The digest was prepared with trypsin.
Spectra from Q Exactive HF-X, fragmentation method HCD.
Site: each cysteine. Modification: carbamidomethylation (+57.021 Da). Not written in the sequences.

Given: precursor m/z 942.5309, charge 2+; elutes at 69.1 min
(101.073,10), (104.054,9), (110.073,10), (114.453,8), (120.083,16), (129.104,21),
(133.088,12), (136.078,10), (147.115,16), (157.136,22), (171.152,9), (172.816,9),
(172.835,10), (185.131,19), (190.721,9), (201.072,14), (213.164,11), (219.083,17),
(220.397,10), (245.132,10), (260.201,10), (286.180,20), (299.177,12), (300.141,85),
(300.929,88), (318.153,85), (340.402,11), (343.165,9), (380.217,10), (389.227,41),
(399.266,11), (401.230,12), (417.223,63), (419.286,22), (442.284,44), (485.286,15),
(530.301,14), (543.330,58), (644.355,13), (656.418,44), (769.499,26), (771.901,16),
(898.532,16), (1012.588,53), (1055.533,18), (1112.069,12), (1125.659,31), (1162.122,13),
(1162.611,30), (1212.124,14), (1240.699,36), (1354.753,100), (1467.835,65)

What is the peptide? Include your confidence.
MSVVINDLNEIITGPLR
How sure: 99%
Lower-ranked matches: n/a

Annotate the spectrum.
y4 442.284; y5 543.330; y6 656.418; y7 769.499; y8 898.532; y9 1012.588; y10 1125.659; y11 1240.699; y12 1354.753; y13 1467.835; b2 219.083; b3 318.153; b4 417.223; b5 530.301; b6 644.355; b2-H2O 201.072; b3-H2O 300.141; a4 389.227; int(VI) 213.164; int(SVV) 286.180; int(IND) 343.165; int(SVVI) 399.266; immonium M 104.054